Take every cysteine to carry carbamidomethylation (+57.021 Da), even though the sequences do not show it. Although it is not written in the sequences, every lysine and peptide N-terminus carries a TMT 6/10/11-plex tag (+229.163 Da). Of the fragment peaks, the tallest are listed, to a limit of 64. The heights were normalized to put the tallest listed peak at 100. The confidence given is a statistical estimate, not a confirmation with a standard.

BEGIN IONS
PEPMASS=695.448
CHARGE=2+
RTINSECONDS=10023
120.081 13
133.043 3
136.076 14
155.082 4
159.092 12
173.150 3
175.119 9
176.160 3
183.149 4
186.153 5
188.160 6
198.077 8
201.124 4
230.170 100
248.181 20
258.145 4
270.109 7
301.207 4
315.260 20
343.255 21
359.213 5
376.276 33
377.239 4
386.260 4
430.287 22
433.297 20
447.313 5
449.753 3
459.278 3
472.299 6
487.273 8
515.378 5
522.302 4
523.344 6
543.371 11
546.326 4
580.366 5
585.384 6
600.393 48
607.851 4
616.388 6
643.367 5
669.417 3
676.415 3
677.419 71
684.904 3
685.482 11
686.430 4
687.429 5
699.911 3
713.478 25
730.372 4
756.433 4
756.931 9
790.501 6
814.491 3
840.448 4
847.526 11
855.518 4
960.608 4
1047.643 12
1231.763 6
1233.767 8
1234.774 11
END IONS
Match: ISLGLPFGK, probability 0.99
Modifications: only the fixed ones; Matched intensity: 65%; Bond coverage: 8 of 8; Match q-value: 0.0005; Neutral mass: 1388.881 Da; Stretches of unproven order: none
Assignments: [(120.081, "imm(F)"), (201.124, "int. SL"), (230.170, "intact tag"), (258.145, "int. SLG"), (315.260, "a1"), (343.255, "b1"), (376.276, "y1"), (430.287, "b2"), (433.297, "y2"), (472.299, "y7-NH3^2+"), (515.378, "a3"), (543.371, "b3"), (580.366, "y3"), (600.393, "b4"), (677.419, "y4"), (685.482, "a5"), (713.478, "b5"), (790.501, "y5"), (847.526, "y6"), (960.608, "y7"), (1047.643, "y8")]

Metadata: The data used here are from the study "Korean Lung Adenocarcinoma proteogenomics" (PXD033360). Sample source (organism): Homo sapiens. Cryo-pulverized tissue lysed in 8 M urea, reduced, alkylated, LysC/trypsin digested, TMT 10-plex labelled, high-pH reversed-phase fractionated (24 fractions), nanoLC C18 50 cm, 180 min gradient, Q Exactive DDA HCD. The sample: material: lung tissue; clinical group: never-smoker lung adenocarcinoma without EGFR or ALK alteration; extract: tryptic peptides, high-pH reversed-phase fraction, global proteome; fraction: 10. Proteolytic enzyme: trypsin. Fragmentation: HCD; instrument: Q Exactive.